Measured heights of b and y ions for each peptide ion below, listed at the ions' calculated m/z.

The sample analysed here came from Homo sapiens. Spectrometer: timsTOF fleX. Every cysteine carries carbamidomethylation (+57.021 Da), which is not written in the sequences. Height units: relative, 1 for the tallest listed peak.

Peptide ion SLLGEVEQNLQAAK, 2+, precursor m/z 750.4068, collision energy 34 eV
201.123	0.351 "b2+"
289.187	0.307 "y3+"
314.207	0.259 "b3+"
371.229	0.337 "b4+"
417.246	0.659 "y4+"
500.271	0.366 "b5+"
530.330	0.327 "y5+"
599.340	0.410 "b6+"
644.373	0.205 "y6+"
728.383	0.181 "b7+"
772.431	0.229 "y7+"
856.441	0.219 "b8+"
901.474	1.000 "y8+"
970.484	0.117 "b9+"
1000.542	0.317 "y9+"
1083.568	0.239 "b10+"
1129.585	0.288 "y10+"
1186.606	0.844 "y11+"
1211.627	0.059 "b11+"
1282.664	0.093 "b12+"
1299.690	0.063 "y12+"
1353.701	0.224 "b13+"

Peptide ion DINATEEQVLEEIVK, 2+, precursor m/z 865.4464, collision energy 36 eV
414.198	0.594 "b4+"
488.308	0.644 "y4+"
515.246	0.505 "b5+"
617.350	0.475 "y5+"
644.289	0.604 "b6+"
730.435	0.456 "y6+"
773.331	0.485 "b7+"
829.503	0.396 "y7+"
901.390	0.376 "b8+"
957.562	1.000 "y8+"
1000.458	0.089 "b9+"
1086.604	0.109 "y9+"
1113.542	0.515 "b10+"
1215.647	0.089 "y10+"
1316.694	0.109 "y11+"
1387.731	0.495 "y12+"

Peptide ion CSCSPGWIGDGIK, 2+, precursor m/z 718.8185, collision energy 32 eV
248.070	0.156 "b2+"
317.218	0.131 "y3+"
408.101	0.083 "b3+"
432.245	0.159 "y4+"
489.267	0.131 "y5+"
495.133	0.529 "b4+"
592.185	0.141 "b5+"
602.351	0.223 "y6+"
649.207	0.092 "b6+"
788.430	0.113 "y7+"
835.286	0.034 "b7+"
845.452	0.202 "y8+"
942.504	1.000 "y9+"
948.370	0.312 "b8+"
1005.392	0.034 "b9+"
1029.536	0.150 "y10+"
1120.419	0.291 "b10+"
1177.440	0.278 "b11+"
1189.567	0.239 "y11+"
1276.599	0.028 "y12+"

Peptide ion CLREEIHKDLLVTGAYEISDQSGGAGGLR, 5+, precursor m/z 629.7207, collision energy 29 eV
401.712	1.000 "y9++"
402.246	0.821 "y4+"
530.305	0.643 "y6+"
587.326	0.655 "y7+"
591.290	0.548 "b9++"
674.358	0.310 "y8+"
688.308	0.250 "b5+"
704.374	0.571 "b11++"
705.336	0.714 "y14++"
753.909	0.488 "b12++"
802.417	0.655 "y9+"
804.432	0.821 "b13++"
868.462	0.857 "b15++"
938.451	0.595 "b7+"
1172.598	0.560 "y23++"

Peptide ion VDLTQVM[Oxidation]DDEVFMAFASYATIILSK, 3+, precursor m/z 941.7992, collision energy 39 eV
460.313	1.000 "y4+"
674.445	0.607 "y6+"
908.545	0.821 "y8+"
995.577	0.536 "y9+"
1162.493	0.411 "b10+"
1408.630	0.464 "b12+"

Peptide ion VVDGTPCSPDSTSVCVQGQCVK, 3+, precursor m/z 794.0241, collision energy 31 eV
406.212	0.184 "y3+"
472.240	0.344 "b5+"
489.728	0.360 "y8++"
539.263	0.680 "y9++"
591.292	1.000 "y5+"
719.350	0.568 "y6+"
729.324	0.288 "b7+"
818.419	0.192 "y7+"
978.450	0.192 "y8+"

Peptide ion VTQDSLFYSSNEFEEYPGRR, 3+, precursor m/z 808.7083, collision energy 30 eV
329.182	0.703 "b3+"
444.209	0.436 "b4+"
527.259	1.000 "y8++"
531.241	0.604 "b5+"
644.325	0.188 "b6+"
648.802	0.703 "y10++"
735.834	0.634 "y12++"
791.393	0.307 "b7+"
817.366	0.842 "y13++"
890.900	0.752 "y14++"
947.442	0.713 "y15++"
954.457	0.386 "b8+"
990.958	0.911 "y16++"
1048.471	0.772 "y17++"
1112.501	1.000 "y18++"
1163.025	0.951 "y19++"

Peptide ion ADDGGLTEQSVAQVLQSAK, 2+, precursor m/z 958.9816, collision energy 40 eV
305.182	1.000 "y3+"
546.325	0.667 "y5+"
630.273	0.958 "b7+"
645.393	0.625 "y6+"
773.452	0.542 "y7+"
844.489	0.514 "y8+"
887.374	0.278 "b9+"
1030.589	0.250 "y10+"
1158.648	0.458 "y11+"
1388.738	0.125 "y13+"